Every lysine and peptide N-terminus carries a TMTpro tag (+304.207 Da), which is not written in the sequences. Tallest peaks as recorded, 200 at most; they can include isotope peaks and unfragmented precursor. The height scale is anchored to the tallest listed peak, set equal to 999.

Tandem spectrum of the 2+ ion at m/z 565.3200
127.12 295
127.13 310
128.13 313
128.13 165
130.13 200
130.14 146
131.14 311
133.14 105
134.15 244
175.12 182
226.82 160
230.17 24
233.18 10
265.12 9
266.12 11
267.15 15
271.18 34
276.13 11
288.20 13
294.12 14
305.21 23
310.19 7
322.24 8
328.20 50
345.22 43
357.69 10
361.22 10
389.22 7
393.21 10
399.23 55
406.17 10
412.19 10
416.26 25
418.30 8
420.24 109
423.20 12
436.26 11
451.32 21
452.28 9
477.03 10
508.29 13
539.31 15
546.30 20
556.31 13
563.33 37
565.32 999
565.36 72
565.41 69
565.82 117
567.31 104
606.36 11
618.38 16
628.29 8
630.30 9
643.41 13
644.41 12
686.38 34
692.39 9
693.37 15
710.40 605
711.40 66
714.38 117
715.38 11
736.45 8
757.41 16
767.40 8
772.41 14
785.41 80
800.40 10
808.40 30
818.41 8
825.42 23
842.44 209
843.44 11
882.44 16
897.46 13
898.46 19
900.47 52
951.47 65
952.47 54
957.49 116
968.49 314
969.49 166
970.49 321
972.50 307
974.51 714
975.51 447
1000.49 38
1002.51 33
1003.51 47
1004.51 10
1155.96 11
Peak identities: y1 +R at 175.12 | y2 +I at 288.20 | y3 +G at 345.22 | y4 +A at 416.26 | y5 +F at 563.33 | y6 +F at 710.40 | b1 +D at 420.24 | b2 +F at 567.31 | b3 +F at 714.38 | b4 +A at 785.41 | b5 +G at 842.44 | y2-NH3 at 271.18 | y3-NH3 at 328.20 | y4-NH3 at 399.23 | y5-NH3 at 546.30 | y6-NH3 at 693.37 | b4-H2O at 767.40 | a2 at 539.31 | a3 at 686.38 | a4 at 757.41 | p-H2O²⁺ at 556.31 | p²⁺ at 565.32 | internal FAG at 276.13 | internal FAGI at 389.22 | internal FFAG at 423.20 | whole tag at 305.21 | reporter ion at 127.12 | reporter ion at 127.13 | reporter ion at 128.13 | reporter ion at 128.13 | reporter ion at 130.13 | reporter ion at 130.14 | reporter ion at 131.14 | reporter ion at 133.14 | reporter ion at 134.15 | p²⁺ M+1 at 565.82 | y6 M+1 at 711.40 | b3 M+1 at 715.38 | b5 M+1 at 843.44
First choice: DFFAGIR
Confidence: 85%
Runners-up: DFFAGLR 10%
The sequence fits with Ile and with Leu.
Mods: only the fixed ones
Precursor error: +0.2 ppm
Bonds covered: 6 of 6
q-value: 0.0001
Neutral mass: 1128.625 Da

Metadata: The peptides result from digestion with trypsin. Acquisition instrument: Orbitrap Fusion Lumos.